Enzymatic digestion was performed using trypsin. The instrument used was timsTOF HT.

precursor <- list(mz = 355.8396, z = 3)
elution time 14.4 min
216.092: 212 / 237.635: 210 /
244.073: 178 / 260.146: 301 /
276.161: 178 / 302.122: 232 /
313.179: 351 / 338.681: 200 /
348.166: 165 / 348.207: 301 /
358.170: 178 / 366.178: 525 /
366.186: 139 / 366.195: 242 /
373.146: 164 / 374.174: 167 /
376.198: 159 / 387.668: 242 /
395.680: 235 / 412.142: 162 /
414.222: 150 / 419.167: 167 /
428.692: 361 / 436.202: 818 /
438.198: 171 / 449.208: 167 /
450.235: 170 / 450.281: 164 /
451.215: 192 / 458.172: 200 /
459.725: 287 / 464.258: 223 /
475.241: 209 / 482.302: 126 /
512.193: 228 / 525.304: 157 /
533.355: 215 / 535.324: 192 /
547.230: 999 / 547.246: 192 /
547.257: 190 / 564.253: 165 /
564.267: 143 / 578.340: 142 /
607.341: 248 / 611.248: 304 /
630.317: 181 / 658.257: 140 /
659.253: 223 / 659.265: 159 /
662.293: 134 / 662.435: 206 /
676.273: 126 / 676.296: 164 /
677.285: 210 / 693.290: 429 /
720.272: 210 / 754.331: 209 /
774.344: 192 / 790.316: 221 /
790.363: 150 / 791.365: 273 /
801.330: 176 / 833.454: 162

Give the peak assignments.
276.161 y2 | 436.202 y3 | 564.253 y4 | 693.290 y5 | 459.725 y7^2+ | 630.317 b5 | 790.363 b6 | 395.680 b6^2+ | 419.167 y3-NH3 | 547.230 y4-NH3 | 676.273 y5-NH3 | 451.215 y7-NH3^2+

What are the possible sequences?
FKPEQC(cam)TR
Assignment confidence: 0.98

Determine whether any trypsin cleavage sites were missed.
None.

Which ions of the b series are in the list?
b5 and b6.

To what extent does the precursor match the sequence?
The m/z calculates to 355.8430, so the error is -9.7 ppm.